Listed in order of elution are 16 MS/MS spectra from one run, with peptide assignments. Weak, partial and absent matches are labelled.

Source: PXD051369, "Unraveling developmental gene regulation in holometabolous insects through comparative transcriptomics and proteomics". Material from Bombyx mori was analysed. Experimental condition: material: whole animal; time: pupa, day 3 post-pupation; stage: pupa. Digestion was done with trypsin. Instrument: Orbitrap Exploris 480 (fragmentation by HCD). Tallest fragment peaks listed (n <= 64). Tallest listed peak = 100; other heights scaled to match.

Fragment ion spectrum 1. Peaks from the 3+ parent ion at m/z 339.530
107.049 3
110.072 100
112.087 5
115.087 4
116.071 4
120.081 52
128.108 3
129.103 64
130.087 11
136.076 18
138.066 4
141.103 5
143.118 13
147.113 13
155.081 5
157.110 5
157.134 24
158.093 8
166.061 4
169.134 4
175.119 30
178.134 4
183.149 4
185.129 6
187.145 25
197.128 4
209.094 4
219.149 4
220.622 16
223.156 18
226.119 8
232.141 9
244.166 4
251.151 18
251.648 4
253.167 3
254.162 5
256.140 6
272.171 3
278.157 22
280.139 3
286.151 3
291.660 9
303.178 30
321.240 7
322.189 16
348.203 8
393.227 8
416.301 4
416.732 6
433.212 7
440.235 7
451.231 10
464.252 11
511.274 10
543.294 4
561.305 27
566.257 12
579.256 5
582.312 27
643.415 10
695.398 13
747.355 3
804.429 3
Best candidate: ALHLAAHAGR
Estimated confidence: confident, 99%
PTMs: none; Bonds covered: 8 of 9; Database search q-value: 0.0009
Fragment matches: 110.072 is Imm-H | 112.087 is Imm-R-NH3 | 157.110 is y1-H2O | 157.134 is a2 | 158.093 is y1-NH3 | 175.119 is y1 | 185.129 is b2 | 220.622 is y4++ | 223.156 is int LH-CO | 232.141 is y2 | 251.151 is int LH | 256.140 is y5++ | 278.157 is y8+++ | 280.139 is int AAH | 286.151 is y3-NH3 | 291.660 is y6++ | 303.178 is y3 | 322.189 is b3 | 348.203 is y7++ | 393.227 is b8++ | 416.732 is y8++ | 440.235 is y4 | 511.274 is y5 | 582.312 is y6 | 695.398 is y7

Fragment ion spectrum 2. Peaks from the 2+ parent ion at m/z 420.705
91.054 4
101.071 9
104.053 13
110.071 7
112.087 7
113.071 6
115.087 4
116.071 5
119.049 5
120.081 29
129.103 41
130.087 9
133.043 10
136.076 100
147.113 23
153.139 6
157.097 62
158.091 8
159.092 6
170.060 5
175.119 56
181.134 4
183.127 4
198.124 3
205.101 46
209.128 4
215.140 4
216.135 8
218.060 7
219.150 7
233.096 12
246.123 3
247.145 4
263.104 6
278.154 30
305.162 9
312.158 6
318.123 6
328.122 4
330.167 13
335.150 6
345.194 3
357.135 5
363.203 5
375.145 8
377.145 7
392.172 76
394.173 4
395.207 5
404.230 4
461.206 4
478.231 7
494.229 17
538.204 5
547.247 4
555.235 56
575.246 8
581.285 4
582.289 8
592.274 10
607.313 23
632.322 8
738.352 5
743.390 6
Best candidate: TMITDMK as its M+1 isotope
Estimated confidence: confident, 98%
PTMs: none; Bonds covered: 5 of 6; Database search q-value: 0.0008
Fragment matches: 104.053 is Imm-M | 129.103 is y1-H2O | 130.087 is y1-NH3 | 147.113 is y1 | 205.101 is a2 | 233.096 is b2 | 278.154 is y2 | 312.158 is int ITD-H2O | 330.167 is int ITD | 461.206 is int MITD | 494.229 is y4 | 607.313 is y5 | 738.352 is y6

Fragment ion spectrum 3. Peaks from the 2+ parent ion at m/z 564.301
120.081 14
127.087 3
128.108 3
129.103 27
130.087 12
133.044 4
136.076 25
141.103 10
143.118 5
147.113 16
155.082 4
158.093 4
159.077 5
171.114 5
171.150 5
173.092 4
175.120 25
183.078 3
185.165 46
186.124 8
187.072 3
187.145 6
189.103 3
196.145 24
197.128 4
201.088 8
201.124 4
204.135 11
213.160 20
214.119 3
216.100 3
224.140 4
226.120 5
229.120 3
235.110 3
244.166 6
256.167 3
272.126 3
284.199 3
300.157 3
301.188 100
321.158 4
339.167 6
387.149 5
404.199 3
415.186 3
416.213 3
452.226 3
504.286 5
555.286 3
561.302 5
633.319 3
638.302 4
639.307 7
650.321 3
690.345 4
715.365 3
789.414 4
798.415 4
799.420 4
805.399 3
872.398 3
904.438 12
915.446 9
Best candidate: IVAEADIDPK(cam)
Estimated confidence: possible, 50%
Could also be: IVAEADID(cam)PK (unlikely, 15%)
Fragment matches under the best match: 185.165 is a2 | 186.124 is y1-H2O | 204.135 is y1 | 213.160 is b2 | 272.126 is int AEA | 284.199 is b3 | 300.157 is int VAE | 301.188 is y2 | 387.149 is int AEAD | 415.186 is int ADID | 416.213 is y3 | 715.365 is y6 | 915.446 is y8

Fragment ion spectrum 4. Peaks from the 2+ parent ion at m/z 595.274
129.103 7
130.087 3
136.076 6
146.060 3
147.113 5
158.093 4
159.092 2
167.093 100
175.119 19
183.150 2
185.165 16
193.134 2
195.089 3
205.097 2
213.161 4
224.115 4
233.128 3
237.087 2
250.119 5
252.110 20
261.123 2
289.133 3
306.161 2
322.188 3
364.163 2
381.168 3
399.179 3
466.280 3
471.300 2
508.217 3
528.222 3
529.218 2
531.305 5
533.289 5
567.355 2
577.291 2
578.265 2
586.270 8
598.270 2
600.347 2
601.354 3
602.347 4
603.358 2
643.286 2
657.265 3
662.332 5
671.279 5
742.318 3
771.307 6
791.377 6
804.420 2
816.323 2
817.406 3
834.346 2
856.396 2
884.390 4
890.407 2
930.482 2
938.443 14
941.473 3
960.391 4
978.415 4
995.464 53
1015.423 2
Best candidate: H(cam)GFEENLMR
Estimated confidence: likely, 80%
Could also be: (cam)-HGFEENLMR (unlikely, 10%)
Fragment matches under the best match: 158.093 is y1-NH3 | 167.093 is a1 | 175.119 is y1 | 205.097 is int GF | 224.115 is a2 | 252.110 is b2 | 289.133 is y2-NH3 | 306.161 is y2 | 381.168 is b3-H2O | 399.179 is b3 | 508.217 is b8++ | 528.222 is b4 | 533.289 is y4 | 586.270 is prec-H2O++ | 657.265 is b5 | 662.332 is y5 | 771.307 is b6 | 791.377 is y6 | 856.396 is a7 | 884.390 is b7 | 938.443 is y7 | 995.464 is y8

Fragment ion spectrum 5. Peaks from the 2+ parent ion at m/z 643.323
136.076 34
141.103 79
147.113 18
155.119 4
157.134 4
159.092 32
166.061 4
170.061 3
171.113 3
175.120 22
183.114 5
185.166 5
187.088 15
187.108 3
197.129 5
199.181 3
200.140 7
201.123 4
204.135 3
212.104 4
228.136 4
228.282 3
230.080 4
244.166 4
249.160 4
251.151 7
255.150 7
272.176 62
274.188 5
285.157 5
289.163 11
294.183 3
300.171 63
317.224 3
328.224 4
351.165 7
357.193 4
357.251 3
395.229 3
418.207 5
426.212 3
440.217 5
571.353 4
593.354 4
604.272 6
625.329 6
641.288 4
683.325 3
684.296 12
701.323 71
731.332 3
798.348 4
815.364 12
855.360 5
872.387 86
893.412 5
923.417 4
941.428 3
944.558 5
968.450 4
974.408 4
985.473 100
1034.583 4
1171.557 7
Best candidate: IWLGNPGEENR as its M+1 isotope
Estimated confidence: confident, 99%
PTMs: none; Bonds covered: 9 of 10; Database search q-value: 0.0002
Fragment matches: 159.092 is Imm-W | 171.113 is int LG | 175.120 is y1 | 212.104 is int NP | 272.176 is a2 | 285.157 is int LGN | 289.163 is y2 | 300.171 is b2 | 351.165 is y6++ | 357.193 is int WLG | 418.207 is y3 | 604.272 is y5 | 684.296 is y6-NH3 | 701.323 is y6 | 798.348 is y7-NH3 | 815.364 is y7 | 855.360 is y8-NH3 | 872.387 is y8 | 968.450 is y9-NH3 | 985.473 is y9 | 1171.557 is y10

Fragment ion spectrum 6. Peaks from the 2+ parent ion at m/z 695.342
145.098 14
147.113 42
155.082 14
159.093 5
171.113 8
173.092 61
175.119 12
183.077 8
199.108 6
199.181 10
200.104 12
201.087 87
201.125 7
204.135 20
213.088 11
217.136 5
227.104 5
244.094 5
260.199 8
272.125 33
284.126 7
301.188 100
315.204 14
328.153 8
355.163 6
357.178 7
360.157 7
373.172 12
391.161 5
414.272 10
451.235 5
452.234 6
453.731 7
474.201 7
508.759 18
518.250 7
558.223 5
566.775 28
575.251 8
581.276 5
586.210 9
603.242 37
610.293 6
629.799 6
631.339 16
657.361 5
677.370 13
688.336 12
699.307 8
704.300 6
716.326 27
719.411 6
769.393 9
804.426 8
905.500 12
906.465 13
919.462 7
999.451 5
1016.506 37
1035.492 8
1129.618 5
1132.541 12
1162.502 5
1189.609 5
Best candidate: AEATPDFNEIPGK as its M+1 isotope
Estimated confidence: confident, 99%
PTMs: none; Bonds covered: 10 of 12; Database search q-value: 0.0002
Fragment matches: 147.113 is y1 | 155.082 is int PG | 171.113 is int TP-CO | 173.092 is a2 | 183.077 is b2-H2O | 199.108 is int TP | 201.087 is b2 | 204.135 is y2 | 213.088 is int PD | 244.094 is int NE | 272.125 is b3 | 301.188 is y3 | 355.163 is b4-H2O | 357.178 is int NEI | 360.157 is int PDF | 373.172 is b4 | 391.161 is int FNE | 414.272 is y4 | 474.201 is int PDFN | 508.759 is y9++ | 603.242 is int PDFNE | 657.361 is y6 | 716.326 is int PDFNEI | 804.426 is y7 | 919.462 is y8 | 1016.506 is y9

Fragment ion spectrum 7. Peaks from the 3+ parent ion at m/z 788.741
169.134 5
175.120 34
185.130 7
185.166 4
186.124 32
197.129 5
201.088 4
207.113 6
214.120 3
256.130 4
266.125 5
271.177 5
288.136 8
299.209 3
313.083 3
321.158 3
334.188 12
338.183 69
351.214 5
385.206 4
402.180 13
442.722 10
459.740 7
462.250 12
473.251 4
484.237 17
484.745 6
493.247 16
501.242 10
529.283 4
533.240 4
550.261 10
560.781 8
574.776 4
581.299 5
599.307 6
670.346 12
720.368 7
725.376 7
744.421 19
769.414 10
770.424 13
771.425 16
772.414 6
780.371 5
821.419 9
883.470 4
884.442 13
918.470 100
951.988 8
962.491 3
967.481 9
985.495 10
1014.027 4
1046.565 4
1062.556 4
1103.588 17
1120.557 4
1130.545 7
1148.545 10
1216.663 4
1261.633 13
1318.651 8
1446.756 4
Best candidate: (+26)-VAHQHAVDTYLGKPTGLPDYR
Estimated confidence: probable, 90%
PTMs: an acetaldehyde adduct on the N-terminus; Bonds covered: 17 of 20; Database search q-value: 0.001
Fragment matches: 169.134 is a2 | 175.120 is y1 | 186.124 is int GK | 197.129 is b2 | 256.130 is int PTG | 266.125 is int HQ | 299.209 is int LGK | 321.158 is y2-NH3 | 334.188 is b3 | 338.183 is y2 | 385.206 is b7++ | 442.722 is b8++ | 459.740 is y8++ | 462.250 is b4 | 484.237 is b9-H2O++ | 493.247 is b9++ | 533.240 is y4-NH3 | 550.261 is y4 | 574.776 is b10++ | 581.299 is b5-H2O | 599.307 is b5 | 670.346 is b6 | 720.368 is y6 | 769.414 is b7 | 772.414 is b14++ | 821.419 is y7 | 883.470 is y16++ | 884.442 is b8 | 918.470 is y8 | 951.988 is y17++ | 967.481 is b9-H2O | 985.495 is b9 | 1014.027 is b19++ | 1046.565 is y9 | 1103.588 is y10 | 1120.557 is a10 | 1130.545 is b10-H2O | 1148.545 is b10 | 1216.663 is y11 | 1261.633 is b11 | 1318.651 is b12 | 1446.756 is b13

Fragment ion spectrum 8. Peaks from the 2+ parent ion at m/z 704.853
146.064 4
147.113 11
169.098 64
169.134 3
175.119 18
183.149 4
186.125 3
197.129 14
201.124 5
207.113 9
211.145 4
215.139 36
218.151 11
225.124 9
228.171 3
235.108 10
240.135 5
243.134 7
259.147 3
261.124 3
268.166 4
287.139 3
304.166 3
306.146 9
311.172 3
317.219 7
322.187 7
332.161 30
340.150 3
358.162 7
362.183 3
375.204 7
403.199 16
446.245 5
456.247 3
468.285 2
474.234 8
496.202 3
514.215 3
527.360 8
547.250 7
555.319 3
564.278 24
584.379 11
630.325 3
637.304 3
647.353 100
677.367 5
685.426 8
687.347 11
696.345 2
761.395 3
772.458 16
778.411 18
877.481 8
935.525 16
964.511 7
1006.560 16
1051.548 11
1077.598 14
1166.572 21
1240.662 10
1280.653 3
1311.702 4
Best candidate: (ac)-SIDSSVTIPYER
Estimated confidence: probable, 85%
PTMs: acetylation on the N-terminus; Bonds covered: 8 of 11; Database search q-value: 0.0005
Fragment matches: 175.119 is y1 | 215.139 is a2 | 225.124 is b2-H2O | 243.134 is b2 | 287.139 is y2-NH3 | 340.150 is b3-H2O | 358.162 is b3 | 514.215 is b5-H2O | 547.250 is y4-NH3 | 564.278 is y4 | 677.367 is y5 | 696.345 is prec-NH3++ | 778.411 is y6 | 877.481 is y7 | 964.511 is y8 | 1051.548 is y9 | 1166.572 is y10

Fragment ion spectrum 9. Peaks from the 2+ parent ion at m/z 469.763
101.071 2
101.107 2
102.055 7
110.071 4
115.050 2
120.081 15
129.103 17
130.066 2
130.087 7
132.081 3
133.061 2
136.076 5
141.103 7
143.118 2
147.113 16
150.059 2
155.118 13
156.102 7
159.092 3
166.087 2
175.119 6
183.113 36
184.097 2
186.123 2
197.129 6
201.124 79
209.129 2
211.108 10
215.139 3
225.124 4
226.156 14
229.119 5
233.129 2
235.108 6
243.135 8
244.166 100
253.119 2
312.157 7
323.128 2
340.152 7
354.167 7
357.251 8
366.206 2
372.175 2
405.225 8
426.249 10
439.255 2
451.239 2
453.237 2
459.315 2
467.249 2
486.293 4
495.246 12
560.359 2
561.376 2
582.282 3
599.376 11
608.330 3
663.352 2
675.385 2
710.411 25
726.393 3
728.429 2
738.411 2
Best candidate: DIE(-h2o)LEIPK
Estimated confidence: possible, 60%
Could also be: D(-h2o)IELEIPK (unlikely, 30%)
Fragment matches under the best match: 101.107 is Imm-K | 102.055 is Imm-E | 129.103 is y1-H2O | 130.087 is y1-NH3 | 147.113 is y1 | 197.129 is int IE(-h2o)-CO | 201.124 is a2 | 211.108 is b2-H2O | 215.139 is int LE-CO | 225.124 is int IE(-h2o) | 226.156 is y2-H2O | 229.119 is b2 | 243.135 is int LE | 244.166 is y2 | 312.157 is a3 | 340.152 is b3 | 354.167 is int E(-h2o)LE | 357.251 is y3 | 453.237 is b4 | 467.249 is int IE(-h2o)LE | 486.293 is y4 | 582.282 is b5 | 599.376 is y5 | 710.411 is y6

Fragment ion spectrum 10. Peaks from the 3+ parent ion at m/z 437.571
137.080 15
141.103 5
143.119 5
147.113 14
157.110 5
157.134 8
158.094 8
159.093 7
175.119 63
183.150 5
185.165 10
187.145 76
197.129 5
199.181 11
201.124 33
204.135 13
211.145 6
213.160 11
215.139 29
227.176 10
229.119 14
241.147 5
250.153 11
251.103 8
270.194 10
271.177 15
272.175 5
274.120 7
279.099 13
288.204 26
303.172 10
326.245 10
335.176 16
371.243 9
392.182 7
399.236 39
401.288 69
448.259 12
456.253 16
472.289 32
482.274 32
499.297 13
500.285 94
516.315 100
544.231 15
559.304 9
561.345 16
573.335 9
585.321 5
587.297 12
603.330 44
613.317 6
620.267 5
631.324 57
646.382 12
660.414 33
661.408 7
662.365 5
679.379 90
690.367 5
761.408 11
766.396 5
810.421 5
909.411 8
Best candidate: RLETMYDLLR as its M+1 isotope
Estimated confidence: confident, 99%
PTMs: none; Bonds covered: 8 of 9; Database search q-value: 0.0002
Fragment matches: 157.110 is y1-H2O | 158.094 is y1-NH3 | 175.119 is y1 | 199.181 is int LL-CO | 201.124 is int DL-CO | 227.176 is int LL | 229.119 is int DL | 251.103 is int YD-CO | 270.194 is b2 | 271.177 is y2-NH3 | 279.099 is int YD | 288.204 is y2 | 371.243 is a3 | 392.182 is int YDL | 399.236 is b3 | 401.288 is y3 | 472.289 is a4 | 482.274 is b4-H2O | 500.285 is b4 | 516.315 is y4 | 603.330 is a5 | 613.317 is b5-H2O | 631.324 is b5 | 679.379 is y5 | 810.421 is y6 | 909.411 is b7

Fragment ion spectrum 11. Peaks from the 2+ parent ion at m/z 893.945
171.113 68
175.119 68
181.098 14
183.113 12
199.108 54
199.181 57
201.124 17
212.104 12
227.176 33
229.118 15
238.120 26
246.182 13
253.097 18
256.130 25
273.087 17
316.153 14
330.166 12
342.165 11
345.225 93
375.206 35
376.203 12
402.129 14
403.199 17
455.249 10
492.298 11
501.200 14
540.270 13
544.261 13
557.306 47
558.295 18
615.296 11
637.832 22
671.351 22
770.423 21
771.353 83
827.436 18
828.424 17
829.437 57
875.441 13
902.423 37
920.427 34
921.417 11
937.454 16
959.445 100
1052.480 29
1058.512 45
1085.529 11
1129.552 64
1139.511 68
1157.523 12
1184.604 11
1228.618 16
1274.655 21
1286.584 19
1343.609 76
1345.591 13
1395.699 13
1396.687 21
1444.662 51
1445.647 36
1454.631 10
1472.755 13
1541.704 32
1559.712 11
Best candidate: LDITDVAVGPGEESVER as its M+1 isotope
Estimated confidence: probable, 90%
PTMs: none; Bonds covered: 7 of 16; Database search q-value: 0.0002
Fragment matches: 175.119 is y1 | 201.124 is a2 | 212.104 is int GPG | 229.118 is b2 | 316.153 is int TDV | 330.166 is int DIT | 540.270 is b5-H2O | 902.423 is y8 | 959.445 is y9 | 1058.512 is y10 | 1129.552 is y11 | 1228.618 is y12

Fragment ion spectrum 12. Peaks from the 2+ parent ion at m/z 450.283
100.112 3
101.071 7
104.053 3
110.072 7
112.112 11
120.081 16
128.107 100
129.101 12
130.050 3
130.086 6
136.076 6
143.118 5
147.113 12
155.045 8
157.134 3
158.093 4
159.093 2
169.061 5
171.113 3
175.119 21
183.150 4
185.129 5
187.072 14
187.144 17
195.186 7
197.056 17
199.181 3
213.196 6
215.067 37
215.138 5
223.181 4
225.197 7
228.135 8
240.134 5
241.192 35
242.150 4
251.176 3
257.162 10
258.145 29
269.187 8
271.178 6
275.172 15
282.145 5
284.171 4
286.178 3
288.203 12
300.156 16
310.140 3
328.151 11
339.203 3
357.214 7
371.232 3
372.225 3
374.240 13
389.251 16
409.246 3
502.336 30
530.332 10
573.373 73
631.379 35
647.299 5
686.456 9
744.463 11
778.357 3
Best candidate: (ac)-ILTGVVQK
Estimated confidence: probable, 90%
PTMs: acetylation on the N-terminus; Bonds covered: 6 of 7; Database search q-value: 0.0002
Fragment matches: 101.071 is Imm-Q | 128.107 is a1 | 129.101 is y1-H2O | 130.086 is y1-NH3 | 147.113 is y1 | 241.192 is a2 | 251.176 is b2-H2O | 257.162 is y2-H2O | 258.145 is y2-NH3 | 269.187 is b2 | 275.172 is y2 | 357.214 is y3-NH3 | 371.232 is int LTGV | 374.240 is y3 | 409.246 is b4-H2O | 530.332 is y5 | 631.379 is y6 | 744.463 is y7

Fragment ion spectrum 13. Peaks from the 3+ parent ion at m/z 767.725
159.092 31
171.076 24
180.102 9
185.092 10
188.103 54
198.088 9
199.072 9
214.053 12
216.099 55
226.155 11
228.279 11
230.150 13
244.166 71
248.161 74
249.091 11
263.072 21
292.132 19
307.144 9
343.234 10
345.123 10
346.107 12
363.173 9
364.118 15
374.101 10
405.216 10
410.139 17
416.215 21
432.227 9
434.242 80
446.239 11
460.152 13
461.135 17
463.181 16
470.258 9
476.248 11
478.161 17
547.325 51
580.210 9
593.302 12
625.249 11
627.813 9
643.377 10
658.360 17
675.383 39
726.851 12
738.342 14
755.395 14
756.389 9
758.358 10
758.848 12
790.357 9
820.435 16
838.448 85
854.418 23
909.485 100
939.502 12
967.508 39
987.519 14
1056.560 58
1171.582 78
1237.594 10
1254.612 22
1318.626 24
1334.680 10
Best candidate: (cam)-FPYKFNIPSYDTQSNVVPK
Estimated confidence: unlikely, 30%
Could also be: FPYK(cam)FNIPSYDTQSNVVPK (unlikely, 10%)
Fragment matches under the best match: 226.155 is y2-H2O | 244.166 is y2 | 343.234 is y3 | 593.302 is b4 | 643.377 is y6 | 854.418 is b6 | 967.508 is b7 | 987.519 is y9 | 1237.594 is y11 | 1334.680 is y12

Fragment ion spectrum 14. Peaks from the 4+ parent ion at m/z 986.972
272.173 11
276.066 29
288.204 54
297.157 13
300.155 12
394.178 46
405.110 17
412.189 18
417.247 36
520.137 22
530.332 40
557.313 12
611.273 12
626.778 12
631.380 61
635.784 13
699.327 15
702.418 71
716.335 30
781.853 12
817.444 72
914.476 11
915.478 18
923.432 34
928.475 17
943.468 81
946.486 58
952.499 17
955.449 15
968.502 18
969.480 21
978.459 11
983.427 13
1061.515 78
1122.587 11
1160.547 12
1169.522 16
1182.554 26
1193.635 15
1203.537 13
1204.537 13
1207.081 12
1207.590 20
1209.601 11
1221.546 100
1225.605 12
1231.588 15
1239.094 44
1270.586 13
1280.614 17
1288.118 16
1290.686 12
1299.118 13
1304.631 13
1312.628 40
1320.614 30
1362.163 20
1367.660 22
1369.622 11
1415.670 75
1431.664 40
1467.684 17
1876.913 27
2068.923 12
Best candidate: AVEEGVNHM(ox)WTVSAFQQHPQALFVC(cam)DEDATLELR as its M+1 isotope
Estimated confidence: probable, 90%
Could also be: AVEEGVNH(ox)MWTVSAFQQHPQALFVC(cam)DEDATLELR as its M+1 isotope (unlikely, 5%)
PTMs: oxidation on M9 and carbamidomethylation on C25; Bonds covered: 19 of 33; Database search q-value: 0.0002
Fragment matches under the best match: 276.066 is int C(cam)D | 288.204 is y2 | 297.157 is int PQA | 300.155 is b3 | 405.110 is int C(cam)DE | 417.247 is y3 | 520.137 is int C(cam)DED | 530.332 is y4 | 557.313 is int PQALF | 611.273 is y10++ | 626.778 is b11-H2O++ | 631.380 is y5 | 635.784 is b11++ | 699.327 is b7 | 702.418 is y6 | 817.444 is y7 | 928.475 is y8-H2O | 946.486 is y8 | 983.427 is b9 | 1061.515 is y9 | 1169.522 is b10 | 1182.554 is b21++ | 1203.537 is y10-H2O | 1204.537 is y10-H2O isotope | 1221.546 is y10 | 1239.094 is b22++ | 1288.118 is y22++ | 1312.628 is b23++ | 1320.614 is y11 | 1362.163 is b24++ | 1369.622 is b12 | 1467.684 is y12 | 1876.913 is y16

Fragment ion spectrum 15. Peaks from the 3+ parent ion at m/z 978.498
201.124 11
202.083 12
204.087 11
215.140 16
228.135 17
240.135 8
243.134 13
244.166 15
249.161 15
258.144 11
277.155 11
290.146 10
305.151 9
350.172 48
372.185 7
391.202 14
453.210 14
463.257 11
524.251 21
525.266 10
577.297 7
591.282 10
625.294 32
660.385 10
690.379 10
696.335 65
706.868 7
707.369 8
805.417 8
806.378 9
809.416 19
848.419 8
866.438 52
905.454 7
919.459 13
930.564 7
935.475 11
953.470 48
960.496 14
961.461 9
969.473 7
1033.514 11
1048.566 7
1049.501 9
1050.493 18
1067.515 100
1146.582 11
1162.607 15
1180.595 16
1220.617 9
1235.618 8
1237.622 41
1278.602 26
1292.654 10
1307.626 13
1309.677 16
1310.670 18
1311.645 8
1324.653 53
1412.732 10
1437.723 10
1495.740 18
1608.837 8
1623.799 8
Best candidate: SVYLNLNTKEFGEISGINSGIATAYDR as its M+1 isotope
Estimated confidence: confident, 99%
PTMs: none; Bonds covered: 19 of 26; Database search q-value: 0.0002
Fragment matches: 201.124 is int IS | 202.083 is int NS | 215.140 is int EI-CO | 228.135 is int LN | 240.135 is int KE-H2O | 243.134 is int EI | 249.161 is int YL-CO | 258.144 is int KE | 277.155 is int YL | 290.146 is y2 | 350.172 is b3 | 372.185 is int SGIN | 453.210 is y3 | 463.257 is b4 | 524.251 is y4 | 577.297 is b5 | 625.294 is y5 | 690.379 is b6 | 696.335 is y6 | 809.416 is y7 | 866.438 is y8 | 953.470 is y9 | 1049.501 is y10-H2O | 1050.493 is y10-NH3 | 1067.515 is y10 | 1162.607 is b10 | 1180.595 is y11 | 1235.618 is y23++ | 1237.622 is y12 | 1292.654 is b11-NH3 | 1307.626 is y13-NH3 | 1309.677 is b11 | 1310.670 is b11 isotope | 1324.653 is y13 | 1437.723 is y14 | 1495.740 is b13 | 1608.837 is b14 | 1623.799 is y16

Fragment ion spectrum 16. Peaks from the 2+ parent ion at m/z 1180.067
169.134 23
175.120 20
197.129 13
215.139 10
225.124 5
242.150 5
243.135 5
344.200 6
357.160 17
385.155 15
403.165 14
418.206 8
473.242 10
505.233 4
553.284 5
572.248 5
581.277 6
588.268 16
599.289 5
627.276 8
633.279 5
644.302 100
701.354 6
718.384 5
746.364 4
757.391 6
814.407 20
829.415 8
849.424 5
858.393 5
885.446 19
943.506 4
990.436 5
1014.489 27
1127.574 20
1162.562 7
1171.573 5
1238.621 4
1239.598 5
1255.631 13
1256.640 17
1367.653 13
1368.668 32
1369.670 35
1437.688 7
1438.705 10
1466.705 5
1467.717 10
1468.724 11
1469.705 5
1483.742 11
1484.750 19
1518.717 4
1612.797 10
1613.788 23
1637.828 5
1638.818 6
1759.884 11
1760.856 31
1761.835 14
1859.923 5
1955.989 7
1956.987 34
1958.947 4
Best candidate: ELC(cam)PVFEDLQIEAGIPENER as its M+1 isotope
Estimated confidence: confident, 98%
PTMs: carbamidomethylation on C3; Bonds covered: 15 of 19; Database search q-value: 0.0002
Fragment matches: 169.134 is int PV-CO | 175.120 is y1 | 197.129 is int PV | 215.139 is a2 | 225.124 is b2-H2O | 242.150 is int LQ | 243.135 is b2 | 344.200 is int PVF | 357.160 is int C(cam)PV | 385.155 is b3-H2O | 403.165 is b3 | 418.206 is y3 | 473.242 is int PVFE | 505.233 is int FEDL | 581.277 is b5-H2O | 588.268 is int PVFED | 599.289 is b5 | 627.276 is y5-NH3 | 644.302 is y5 | 701.354 is int PVFEDL | 746.364 is b6 | 757.391 is y6 | 814.407 is y7 | 885.446 is y8 | 990.436 is b8 | 1014.489 is y9 | 1127.574 is y10 | 1255.631 is y11 | 1256.640 is y11 isotope | 1466.705 is y13-NH3 | 1467.717 is y13-NH3 isotope | 1468.724 is y13-NH3 2nd isotope | 1483.742 is y13 | 1484.750 is y13 isotope | 1612.797 is y14 | 1613.788 is y14 isotope | 1955.989 is y17 | 1956.987 is y17 isotope